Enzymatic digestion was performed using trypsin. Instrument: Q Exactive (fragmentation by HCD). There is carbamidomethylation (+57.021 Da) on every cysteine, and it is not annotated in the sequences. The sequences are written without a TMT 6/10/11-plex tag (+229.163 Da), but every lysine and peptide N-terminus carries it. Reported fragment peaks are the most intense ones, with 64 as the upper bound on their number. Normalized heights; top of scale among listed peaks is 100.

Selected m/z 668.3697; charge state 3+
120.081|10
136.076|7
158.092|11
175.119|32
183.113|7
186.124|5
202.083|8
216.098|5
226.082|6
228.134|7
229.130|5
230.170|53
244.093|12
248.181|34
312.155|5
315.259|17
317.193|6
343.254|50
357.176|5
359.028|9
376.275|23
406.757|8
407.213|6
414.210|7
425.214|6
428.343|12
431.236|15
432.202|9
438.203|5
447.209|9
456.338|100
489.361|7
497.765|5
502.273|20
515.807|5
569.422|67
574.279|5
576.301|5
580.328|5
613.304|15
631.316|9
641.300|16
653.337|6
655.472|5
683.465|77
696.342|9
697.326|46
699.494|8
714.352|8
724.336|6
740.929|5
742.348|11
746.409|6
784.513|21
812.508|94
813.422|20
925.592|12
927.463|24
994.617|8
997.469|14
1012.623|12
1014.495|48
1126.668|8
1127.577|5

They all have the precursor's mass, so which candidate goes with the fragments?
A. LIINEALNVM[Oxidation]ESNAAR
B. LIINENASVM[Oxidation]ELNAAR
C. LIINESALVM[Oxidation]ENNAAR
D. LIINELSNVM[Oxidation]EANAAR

Candidate D, LIINELSNVM[Oxidation]EANAAR. Number of matched b and y ions: 9 for A, 8 for B, 8 for C and 13 for D.

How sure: highly likely, 90%
Peak labels:
| m/z | ion |
|---|---|
| 175.12 | y1 |
| 317.19 | y3 |
| 431.24 | y4 |
| 502.27 | y5 |
| 631.32 | y6 |
| 343.25 | b1 |
| 456.34 | b2 |
| 569.42 | b3 |
| 683.47 | b4 |
| 812.51 | b5 |
| 925.59 | b6 |
| 1012.62 | b7 |
| 1126.67 | b8 |
| 158.09 | y1-NH3 |
| 229.13 | y2-NH3 |
| 414.21 | y4-NH3 |
| 613.30 | y6-H2O |
| 714.35 | y7-CH4SO |
| 813.42 | y8-CH4SO |
| 927.46 | y9-CH4SO |
| 1014.50 | y10-CH4SO |
| 1127.58 | y11-CH4SO |
| 994.62 | b7-H2O |
| 315.26 | a1 |
| 428.34 | a2 |
| 655.47 | a4 |
| 784.51 | a5 |
| 202.08 | int(SN) |
| 216.10 | int(NE-CO) |
| 226.08 | int(NE-H2O) |
| 228.13 | int(IN) |
| 244.09 | int(NE) |
| 357.18 | int(INE) |
| 230.17 | intact tag |